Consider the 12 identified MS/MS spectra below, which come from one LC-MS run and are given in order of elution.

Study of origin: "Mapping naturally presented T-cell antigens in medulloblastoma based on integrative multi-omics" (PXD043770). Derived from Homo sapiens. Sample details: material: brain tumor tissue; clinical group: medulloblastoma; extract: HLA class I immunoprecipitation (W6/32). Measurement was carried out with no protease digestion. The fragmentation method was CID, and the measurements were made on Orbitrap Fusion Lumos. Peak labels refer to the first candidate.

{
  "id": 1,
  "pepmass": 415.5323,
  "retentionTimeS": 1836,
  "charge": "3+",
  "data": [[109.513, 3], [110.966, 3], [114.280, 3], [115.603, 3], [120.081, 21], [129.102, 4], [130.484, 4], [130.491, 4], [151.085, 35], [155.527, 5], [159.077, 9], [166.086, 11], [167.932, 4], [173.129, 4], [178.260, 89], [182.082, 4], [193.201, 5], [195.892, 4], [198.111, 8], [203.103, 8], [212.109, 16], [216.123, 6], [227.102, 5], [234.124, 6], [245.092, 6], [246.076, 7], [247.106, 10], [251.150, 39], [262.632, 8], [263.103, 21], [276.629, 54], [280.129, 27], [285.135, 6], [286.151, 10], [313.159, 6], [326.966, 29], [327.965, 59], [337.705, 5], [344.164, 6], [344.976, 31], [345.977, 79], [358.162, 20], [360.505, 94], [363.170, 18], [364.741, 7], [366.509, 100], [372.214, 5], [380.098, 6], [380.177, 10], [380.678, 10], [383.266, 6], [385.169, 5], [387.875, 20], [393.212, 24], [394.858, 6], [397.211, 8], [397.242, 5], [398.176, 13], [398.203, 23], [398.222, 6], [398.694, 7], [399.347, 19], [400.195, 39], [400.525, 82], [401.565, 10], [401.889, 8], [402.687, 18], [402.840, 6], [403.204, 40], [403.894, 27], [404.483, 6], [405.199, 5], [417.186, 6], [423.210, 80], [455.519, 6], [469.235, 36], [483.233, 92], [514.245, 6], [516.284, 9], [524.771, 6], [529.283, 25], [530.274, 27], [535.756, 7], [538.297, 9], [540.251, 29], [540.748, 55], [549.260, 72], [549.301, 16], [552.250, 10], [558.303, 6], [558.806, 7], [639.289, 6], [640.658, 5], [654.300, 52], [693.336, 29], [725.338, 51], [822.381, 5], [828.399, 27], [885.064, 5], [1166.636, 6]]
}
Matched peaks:
y1	166.086
y6	693.336
y7	822.381
b3	423.210
b3^2	212.109
b4	552.250
b4^2	276.629
b5	639.289
b9^2	540.251
y2-H2O	285.135
y7-H2O^2	402.687
b3-H2O	405.199
b3-H2O^2	203.103
imm F	120.081
Candidate sequences:
- HERESVGFHF, strong
Source protein: Testis-expressed protein 11 (TEX11, Q8IYF3)
Residues: 348-357
Species: Homo sapiens
Order not shown by the fragments: H1-R3, V6-H9

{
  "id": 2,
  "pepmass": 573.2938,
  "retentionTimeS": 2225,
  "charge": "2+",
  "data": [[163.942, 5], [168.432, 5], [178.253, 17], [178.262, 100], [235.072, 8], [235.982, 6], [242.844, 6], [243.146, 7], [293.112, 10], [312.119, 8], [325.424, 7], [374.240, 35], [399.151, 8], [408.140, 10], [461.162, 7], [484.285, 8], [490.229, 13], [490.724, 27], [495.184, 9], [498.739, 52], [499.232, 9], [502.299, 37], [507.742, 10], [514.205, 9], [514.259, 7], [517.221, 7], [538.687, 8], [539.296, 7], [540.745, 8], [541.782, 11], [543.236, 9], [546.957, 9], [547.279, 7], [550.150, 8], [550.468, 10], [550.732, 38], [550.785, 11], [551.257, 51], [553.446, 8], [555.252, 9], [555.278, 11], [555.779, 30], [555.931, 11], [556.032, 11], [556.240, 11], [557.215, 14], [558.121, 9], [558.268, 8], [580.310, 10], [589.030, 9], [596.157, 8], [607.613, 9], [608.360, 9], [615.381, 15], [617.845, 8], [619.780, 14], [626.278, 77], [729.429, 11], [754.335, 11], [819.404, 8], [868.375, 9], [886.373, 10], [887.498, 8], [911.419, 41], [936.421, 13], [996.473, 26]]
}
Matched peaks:
y3	374.240
y4	502.299
y5	615.381
y6	729.429
y8	887.498
b8	886.373
b9^2	507.742
y4-H2O	484.285
b3-H2O	312.119
b4-H2O	399.151
b6-H2O	626.278
b7-H2O	754.335
b8-H2O	868.375
b9-H2O	996.473
b9-H2O^2	498.739
b9-NH3^2	499.232
Candidate sequences:
- EEASNLQNKL, very strong
Source protein: Dystonin (DST, Q03001)
Residues: 6451-6460
Species: Homo sapiens
Order not shown by the fragments: A3-S4

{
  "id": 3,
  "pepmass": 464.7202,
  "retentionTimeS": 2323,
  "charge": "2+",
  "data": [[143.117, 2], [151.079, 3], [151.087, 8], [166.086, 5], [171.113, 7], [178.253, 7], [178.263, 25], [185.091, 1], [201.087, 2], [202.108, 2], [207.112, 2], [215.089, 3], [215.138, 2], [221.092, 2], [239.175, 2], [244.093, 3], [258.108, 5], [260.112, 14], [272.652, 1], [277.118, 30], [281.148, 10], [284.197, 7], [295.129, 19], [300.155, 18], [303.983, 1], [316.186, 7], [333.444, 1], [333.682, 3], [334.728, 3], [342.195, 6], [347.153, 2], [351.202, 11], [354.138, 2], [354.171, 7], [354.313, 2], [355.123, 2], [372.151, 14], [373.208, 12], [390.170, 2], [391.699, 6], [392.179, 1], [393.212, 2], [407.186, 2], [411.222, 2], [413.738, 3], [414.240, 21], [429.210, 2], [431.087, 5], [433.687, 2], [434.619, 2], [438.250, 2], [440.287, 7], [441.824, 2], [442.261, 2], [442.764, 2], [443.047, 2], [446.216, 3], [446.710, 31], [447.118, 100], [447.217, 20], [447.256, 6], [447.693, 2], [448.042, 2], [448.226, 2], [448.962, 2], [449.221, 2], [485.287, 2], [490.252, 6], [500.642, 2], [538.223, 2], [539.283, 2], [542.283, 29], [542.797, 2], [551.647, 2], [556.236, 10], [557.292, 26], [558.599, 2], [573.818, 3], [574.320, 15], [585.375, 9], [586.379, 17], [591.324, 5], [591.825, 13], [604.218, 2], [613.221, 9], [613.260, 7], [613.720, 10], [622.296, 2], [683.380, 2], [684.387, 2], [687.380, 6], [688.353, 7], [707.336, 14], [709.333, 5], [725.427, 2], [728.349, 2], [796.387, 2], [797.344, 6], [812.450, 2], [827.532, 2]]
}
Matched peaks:
y3	316.186
y4	373.208
y6	557.292
b2	258.108
b3	372.151
b5	556.236
b6	613.260
b8	797.344
y6-H2O	539.283
b3-H2O	354.138
b3-NH3	355.123
b5-H2O	538.223
Candidate sequences:
- QENPSGPSL, strong
Source protein: Cyclin-dependent kinase 13 (CDK13, Q14004)
Residues: 1467-1475
Species: Homo sapiens
Order not shown by the fragments: Q1-E2, P4-S5, P7-S8

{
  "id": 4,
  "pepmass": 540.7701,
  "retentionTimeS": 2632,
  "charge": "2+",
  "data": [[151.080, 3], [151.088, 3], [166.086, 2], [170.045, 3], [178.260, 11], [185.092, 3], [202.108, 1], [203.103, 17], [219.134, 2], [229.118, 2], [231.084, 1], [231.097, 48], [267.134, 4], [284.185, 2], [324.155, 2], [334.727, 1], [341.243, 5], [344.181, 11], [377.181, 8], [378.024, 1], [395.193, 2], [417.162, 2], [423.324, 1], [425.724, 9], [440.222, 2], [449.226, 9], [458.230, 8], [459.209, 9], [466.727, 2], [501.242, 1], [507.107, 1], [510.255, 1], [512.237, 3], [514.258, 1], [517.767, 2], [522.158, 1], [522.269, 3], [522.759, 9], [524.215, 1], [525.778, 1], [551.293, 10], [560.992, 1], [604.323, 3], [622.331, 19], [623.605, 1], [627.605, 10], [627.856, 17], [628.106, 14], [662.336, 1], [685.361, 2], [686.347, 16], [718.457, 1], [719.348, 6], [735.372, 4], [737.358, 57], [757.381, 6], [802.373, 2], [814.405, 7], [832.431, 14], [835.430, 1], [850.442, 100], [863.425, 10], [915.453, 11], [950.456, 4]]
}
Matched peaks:
y1	166.086
y2	267.134
y3	324.155
y4	395.193
y5	551.293
y6	622.331
y7	737.358
y8	850.442
y8^2	425.724
b2	231.097
b3	344.181
b4	459.209
b6	686.347
b7	757.381
b8	814.405
b9	915.453
b9^2	458.230
y4-H2O	377.181
y6-H2O	604.323
y7-H2O	719.348
y8-H2O	832.431
b5-H2O	512.237
b9-H2O^2	449.226
a2	203.103
internal ID	229.118
Candidate sequences:
- TEIDARAGTF, very strong
Source protein: Spectrin alpha chain, non-erythrocytic 1 (SPTAN1, Q13813)
Residues: 1386-1395
Species: Homo sapiens
Order not shown by the fragments: T1-E2
Probable second peptide in the scan: KYQDSLQSI/2 at m/z 541.28, with y2 219.134, y6 662.336, b6 735.372, b7 863.425, b8 950.456

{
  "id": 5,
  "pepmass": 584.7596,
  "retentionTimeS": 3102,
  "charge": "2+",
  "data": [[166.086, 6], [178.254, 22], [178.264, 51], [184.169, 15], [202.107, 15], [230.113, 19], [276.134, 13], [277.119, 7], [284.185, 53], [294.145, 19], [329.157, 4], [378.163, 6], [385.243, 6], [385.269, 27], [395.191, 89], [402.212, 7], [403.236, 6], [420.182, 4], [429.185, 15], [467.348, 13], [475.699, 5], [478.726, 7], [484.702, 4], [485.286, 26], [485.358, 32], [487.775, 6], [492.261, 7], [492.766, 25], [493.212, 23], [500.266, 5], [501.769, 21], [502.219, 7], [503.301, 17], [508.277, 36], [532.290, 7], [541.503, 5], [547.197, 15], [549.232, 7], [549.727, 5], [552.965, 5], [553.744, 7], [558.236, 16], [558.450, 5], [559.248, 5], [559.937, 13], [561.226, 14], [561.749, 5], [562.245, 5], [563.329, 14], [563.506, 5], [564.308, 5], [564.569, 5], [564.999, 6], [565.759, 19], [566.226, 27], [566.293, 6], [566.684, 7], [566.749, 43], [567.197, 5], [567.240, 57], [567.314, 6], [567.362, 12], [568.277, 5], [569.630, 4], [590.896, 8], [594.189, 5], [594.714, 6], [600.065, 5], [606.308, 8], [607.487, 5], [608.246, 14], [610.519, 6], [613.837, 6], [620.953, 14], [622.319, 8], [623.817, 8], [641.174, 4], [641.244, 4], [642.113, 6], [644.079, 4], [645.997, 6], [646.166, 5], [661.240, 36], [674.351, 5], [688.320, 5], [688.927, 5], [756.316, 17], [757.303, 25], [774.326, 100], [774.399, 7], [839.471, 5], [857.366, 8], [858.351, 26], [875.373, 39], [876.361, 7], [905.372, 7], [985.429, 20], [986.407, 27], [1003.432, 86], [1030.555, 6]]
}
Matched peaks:
y1	166.086
y2	294.145
y3	395.191
y4	508.277
y5	622.319
b5	547.197
b6	661.240
b7	774.326
b8	875.373
b9	1003.432
y2-H2O	276.134
y2-NH3	277.119
y3-NH3	378.163
b7-H2O	756.316
b7-NH3	757.303
b8-H2O	857.366
b8-NH3	858.351
b9-H2O	985.429
b9-NH3	986.407
Candidate sequences:
- EESSNNLTQF, very strong
Source protein: Dystonin (DST, Q03001)
Residues: 4621-4630
Species: Homo sapiens
Order not shown by the fragments: E1-N5

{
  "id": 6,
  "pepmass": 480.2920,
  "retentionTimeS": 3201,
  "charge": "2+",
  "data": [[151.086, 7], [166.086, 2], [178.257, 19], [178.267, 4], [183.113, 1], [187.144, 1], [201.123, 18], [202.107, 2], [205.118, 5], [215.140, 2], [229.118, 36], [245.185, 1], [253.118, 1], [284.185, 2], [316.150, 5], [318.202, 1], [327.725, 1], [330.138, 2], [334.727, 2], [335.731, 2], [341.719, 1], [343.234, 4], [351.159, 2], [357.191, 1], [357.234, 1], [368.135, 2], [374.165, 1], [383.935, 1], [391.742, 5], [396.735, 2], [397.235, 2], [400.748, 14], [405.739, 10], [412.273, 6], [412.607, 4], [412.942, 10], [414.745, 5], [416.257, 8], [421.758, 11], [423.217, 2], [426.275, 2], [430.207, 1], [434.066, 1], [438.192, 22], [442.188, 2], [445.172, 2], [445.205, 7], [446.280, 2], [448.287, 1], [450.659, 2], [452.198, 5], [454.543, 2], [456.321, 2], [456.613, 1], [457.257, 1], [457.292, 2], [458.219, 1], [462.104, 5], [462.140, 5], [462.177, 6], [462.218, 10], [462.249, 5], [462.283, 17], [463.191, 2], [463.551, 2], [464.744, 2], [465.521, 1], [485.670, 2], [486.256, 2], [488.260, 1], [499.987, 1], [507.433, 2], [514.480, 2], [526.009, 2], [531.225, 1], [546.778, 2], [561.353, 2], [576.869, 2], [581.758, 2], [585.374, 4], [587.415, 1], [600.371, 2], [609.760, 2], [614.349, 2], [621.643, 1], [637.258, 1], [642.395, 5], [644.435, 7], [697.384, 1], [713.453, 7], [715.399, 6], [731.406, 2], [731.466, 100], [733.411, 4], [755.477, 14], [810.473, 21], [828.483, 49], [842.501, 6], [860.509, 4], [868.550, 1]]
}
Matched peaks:
y2	245.185
y5	587.415
y6	644.435
y7	731.466
y8	860.509
b2	229.118
b3	316.150
b5	486.256
b6	614.349
b7	715.399
b8	828.483
b8^2	414.745
y4-H2O	456.321
y7-H2O	713.453
y7-H2O^2	357.234
y8-H2O	842.501
y8-H2O^2	421.758
b7-H2O	697.384
b8-H2O	810.473
b8-H2O^2	405.739
a2	201.123
internal TI-CO	187.144
internal TI	215.140
internal LKT	343.234
Candidate sequences:
- VESGLKTIL, very strong
Source protein: Annexin A7 (ANXA7, P20073)
Residues: 403-411
Species: Homo sapiens
Order not shown by the fragments: none

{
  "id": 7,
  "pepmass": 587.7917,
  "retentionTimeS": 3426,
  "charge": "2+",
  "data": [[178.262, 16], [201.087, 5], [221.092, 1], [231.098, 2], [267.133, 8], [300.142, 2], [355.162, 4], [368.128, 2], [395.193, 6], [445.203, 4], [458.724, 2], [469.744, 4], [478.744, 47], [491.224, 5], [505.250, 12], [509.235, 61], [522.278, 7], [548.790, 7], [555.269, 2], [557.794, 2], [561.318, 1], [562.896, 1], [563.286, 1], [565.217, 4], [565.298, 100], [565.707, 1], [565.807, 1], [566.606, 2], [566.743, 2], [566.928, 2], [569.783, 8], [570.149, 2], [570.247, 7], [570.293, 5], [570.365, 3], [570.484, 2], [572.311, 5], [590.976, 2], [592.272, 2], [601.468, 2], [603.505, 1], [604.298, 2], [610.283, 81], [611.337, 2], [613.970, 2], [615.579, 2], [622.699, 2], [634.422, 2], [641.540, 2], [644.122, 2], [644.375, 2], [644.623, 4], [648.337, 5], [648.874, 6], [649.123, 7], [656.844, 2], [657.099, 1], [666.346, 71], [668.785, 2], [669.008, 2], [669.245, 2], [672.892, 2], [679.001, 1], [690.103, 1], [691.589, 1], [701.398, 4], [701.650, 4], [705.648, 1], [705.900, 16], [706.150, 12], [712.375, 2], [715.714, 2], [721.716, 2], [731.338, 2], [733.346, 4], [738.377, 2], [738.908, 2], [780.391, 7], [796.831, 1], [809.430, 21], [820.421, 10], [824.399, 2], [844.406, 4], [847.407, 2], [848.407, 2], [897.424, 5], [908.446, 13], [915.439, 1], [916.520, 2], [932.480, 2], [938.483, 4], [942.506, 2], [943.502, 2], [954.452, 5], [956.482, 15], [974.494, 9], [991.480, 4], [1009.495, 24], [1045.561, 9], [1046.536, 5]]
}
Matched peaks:
y2	267.133
y3	395.193
y4	509.235
y5	610.283
y7	820.421
y9	974.494
b2	201.087
b4	355.162
b6	565.298
b7	666.346
b8	780.391
b9	908.446
b10	1009.495
y4-H2O	491.224
y5-H2O	592.272
y9-H2O	956.482
b7-H2O	648.337
b10-H2O	991.480
internal TNQT	445.203
Candidate sequences:
- AEPGPITNQTF, very strong
Source protein: Ubiquitin carboxyl-terminal hydrolase 20 (USP20, Q9Y2K6)
Residues: 724-734
Species: Homo sapiens
Order not shown by the fragments: A1-E2, P3-G4, P5-I6

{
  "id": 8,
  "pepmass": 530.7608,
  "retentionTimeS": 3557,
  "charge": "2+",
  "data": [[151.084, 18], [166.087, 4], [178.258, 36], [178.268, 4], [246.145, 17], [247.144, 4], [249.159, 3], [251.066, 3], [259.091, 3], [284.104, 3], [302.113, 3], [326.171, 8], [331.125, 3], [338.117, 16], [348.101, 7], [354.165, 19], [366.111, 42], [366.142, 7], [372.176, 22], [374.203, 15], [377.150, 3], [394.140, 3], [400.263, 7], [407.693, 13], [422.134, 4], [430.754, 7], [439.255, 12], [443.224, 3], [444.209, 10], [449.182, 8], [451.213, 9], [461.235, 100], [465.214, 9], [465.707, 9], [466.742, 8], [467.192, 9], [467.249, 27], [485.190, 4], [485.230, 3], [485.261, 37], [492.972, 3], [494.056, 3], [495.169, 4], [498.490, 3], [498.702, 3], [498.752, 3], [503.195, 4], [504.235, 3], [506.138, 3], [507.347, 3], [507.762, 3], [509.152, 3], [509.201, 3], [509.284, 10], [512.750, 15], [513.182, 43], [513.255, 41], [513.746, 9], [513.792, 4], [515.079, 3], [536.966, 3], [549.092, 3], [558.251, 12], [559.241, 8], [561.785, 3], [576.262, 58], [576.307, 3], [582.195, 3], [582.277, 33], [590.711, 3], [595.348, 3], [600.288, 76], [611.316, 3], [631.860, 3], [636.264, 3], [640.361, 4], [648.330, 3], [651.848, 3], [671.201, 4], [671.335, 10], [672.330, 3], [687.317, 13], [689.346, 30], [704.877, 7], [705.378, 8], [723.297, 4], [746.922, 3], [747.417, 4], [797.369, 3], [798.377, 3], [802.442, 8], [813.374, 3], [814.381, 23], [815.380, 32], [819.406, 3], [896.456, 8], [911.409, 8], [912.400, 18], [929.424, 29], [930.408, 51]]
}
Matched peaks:
y2	246.145
y3	374.203
y4	461.235
y5	576.262
y6	689.346
b2	259.091
b3	372.176
b4	485.261
b5	600.288
b6	687.317
b7	815.380
b8	929.424
y4-H2O	443.224
y4-NH3	444.209
y5-H2O	558.251
y5-NH3	559.241
y6-H2O	671.335
b3-H2O	354.165
b4-H2O	467.249
b5-H2O	582.277
b7-H2O	797.369
b8-H2O	911.409
b8-NH3	912.400
internal DSQ	331.125
Candidate sequences:
- EEILDSQNL, very strong
Source protein: Eukaryotic translation initiation factor 4 gamma 3 (EIF4G3, O43432)
Residues: 482-490
Species: Homo sapiens
Order not shown by the fragments: none

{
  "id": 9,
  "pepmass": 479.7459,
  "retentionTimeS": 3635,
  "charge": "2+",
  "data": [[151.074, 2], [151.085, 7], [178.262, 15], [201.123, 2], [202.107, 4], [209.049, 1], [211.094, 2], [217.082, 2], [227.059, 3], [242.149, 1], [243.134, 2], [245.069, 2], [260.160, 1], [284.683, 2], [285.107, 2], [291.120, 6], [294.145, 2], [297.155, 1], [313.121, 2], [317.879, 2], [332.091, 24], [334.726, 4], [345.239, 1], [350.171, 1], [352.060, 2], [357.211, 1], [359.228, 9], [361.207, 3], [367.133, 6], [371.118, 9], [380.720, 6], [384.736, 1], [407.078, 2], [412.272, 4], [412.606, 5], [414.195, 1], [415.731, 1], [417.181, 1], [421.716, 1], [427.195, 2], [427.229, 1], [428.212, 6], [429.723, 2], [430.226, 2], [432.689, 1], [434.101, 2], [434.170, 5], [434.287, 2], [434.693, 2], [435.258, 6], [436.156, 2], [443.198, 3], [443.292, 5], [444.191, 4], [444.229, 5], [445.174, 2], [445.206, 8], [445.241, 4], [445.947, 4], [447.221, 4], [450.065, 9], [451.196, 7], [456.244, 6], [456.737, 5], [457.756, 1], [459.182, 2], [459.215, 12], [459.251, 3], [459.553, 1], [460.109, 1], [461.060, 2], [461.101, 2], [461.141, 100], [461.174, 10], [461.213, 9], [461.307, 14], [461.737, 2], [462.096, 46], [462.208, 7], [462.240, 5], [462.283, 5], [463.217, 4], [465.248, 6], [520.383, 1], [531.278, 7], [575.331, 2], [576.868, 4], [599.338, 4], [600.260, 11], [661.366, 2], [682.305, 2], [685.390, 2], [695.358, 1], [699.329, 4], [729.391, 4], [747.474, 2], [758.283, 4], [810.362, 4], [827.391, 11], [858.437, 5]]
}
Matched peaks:
y2	260.160
y3	359.228
y5	531.278
b4	428.212
b6	600.260
b7	699.329
b8	827.391
y2-H2O	242.149
y2-NH3	243.134
y4-H2O	456.244
b7-NH3	682.305
b8-NH3	810.362
Candidate sequences:
- AENLGDVQI, strong
Source protein: Mitochondrial disaggregase (CLPB, Q9H078)
Residues: 522-530
Species: Homo sapiens
Order not shown by the fragments: A1-L4, G5-D6

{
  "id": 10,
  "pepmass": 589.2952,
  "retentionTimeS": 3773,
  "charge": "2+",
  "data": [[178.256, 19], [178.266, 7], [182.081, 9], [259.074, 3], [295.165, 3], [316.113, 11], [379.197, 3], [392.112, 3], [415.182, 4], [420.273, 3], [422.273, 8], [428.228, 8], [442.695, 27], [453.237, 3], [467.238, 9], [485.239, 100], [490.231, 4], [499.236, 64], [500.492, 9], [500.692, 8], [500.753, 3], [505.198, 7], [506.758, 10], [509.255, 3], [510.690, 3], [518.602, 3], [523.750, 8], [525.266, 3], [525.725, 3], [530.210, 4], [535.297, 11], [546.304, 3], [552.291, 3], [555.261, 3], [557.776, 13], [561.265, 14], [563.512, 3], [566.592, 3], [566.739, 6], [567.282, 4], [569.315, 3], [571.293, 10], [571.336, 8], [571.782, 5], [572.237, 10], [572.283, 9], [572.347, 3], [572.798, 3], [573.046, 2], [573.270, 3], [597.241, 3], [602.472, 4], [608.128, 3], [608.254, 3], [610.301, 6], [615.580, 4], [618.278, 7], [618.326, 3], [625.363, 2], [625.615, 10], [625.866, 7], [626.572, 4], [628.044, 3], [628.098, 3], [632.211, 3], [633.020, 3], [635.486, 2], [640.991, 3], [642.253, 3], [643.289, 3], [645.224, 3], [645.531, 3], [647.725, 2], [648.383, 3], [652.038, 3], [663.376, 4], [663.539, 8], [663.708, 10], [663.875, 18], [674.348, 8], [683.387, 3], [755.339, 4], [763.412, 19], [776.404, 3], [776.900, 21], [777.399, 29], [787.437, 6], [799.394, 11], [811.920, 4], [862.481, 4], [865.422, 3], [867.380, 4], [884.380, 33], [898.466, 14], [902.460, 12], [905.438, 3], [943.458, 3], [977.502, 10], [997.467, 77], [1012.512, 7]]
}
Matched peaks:
y3	379.197
y4	535.297
y5	648.383
y6	763.412
y7	862.481
y8	977.502
b3	316.113
b4	415.182
b5	530.210
b6	643.289
b7	799.394
b8	898.466
b9	1012.512
b9^2	506.758
Candidate sequences:
- AEDVDLRVNF, strong
Source protein: Pyruvate kinase PKM (PKM, P14618)
Residues: 483-492
Species: Homo sapiens
Order not shown by the fragments: A1-E2
Probable second peptide in the scan: M[+15.9949]EDLIHEIY/2 at m/z 589.77, with y1 182.081, y2 295.165, b3 392.112, b4 505.198, y4 561.265, b5 618.278, y5 674.348, b6 755.339, y6 787.437, b7 884.380, y7 902.460, b8 997.467

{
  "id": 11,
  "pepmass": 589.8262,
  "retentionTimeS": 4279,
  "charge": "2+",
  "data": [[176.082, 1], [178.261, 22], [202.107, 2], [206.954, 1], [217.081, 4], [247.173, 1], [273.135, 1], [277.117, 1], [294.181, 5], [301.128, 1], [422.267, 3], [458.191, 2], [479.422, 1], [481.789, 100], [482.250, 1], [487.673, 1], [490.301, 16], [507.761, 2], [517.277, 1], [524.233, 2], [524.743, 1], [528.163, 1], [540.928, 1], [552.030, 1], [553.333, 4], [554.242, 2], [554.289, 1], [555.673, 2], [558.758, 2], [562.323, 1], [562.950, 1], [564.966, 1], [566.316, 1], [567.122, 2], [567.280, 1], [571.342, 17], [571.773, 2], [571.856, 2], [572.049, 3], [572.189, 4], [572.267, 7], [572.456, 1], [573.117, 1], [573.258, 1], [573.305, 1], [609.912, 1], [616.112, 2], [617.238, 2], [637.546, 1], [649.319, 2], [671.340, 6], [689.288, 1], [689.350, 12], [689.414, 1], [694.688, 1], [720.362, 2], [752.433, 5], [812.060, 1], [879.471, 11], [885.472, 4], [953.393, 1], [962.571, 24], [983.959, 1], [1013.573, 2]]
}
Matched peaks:
y2	294.181
y4	490.301
y6	752.433
y8	962.571
y8^2	481.789
b2	217.081
b6	689.350
b8	885.472
b9	1013.573
b5-H2O	572.267
b6-H2O	671.340
Candidate sequences:
- SEPLYVPVKF, very strong
Source protein: Solute carrier family 35 member F5 (SLC35F5, Q8WV83)
Residues: 161-170
Species: Homo sapiens
Order not shown by the fragments: S1-E2, P3-L4, Y5-V6, P7-V8

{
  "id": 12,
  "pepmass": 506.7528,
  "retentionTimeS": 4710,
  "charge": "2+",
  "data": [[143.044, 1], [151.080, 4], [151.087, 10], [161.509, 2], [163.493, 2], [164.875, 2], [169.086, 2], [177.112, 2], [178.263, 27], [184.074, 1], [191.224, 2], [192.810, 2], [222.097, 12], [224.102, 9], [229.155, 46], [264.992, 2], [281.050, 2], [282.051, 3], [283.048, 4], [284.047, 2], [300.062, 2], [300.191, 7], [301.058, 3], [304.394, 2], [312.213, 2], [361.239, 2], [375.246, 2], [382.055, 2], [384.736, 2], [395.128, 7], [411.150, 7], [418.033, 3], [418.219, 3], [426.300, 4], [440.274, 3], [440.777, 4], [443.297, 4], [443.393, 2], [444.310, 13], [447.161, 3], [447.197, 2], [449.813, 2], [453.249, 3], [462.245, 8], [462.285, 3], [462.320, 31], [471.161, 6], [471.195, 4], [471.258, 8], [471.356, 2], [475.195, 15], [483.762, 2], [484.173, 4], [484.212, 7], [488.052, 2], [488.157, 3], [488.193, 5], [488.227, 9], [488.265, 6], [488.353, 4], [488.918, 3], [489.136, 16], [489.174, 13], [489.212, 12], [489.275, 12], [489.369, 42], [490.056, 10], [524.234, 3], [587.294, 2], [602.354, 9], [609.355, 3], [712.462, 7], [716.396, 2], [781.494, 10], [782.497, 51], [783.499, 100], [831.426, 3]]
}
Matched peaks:
y3	411.150
y4	524.234
b4	489.275
b5	602.354
b6	716.396
b7	831.426
b4-H2O	471.258
Candidate sequences:
- FEIVLNDY, strong
Source protein: Dipeptidyl peptidase 1 (CTSC, P53634)
Residues: 92-99
Species: Homo sapiens
Order not shown by the fragments: F1-V4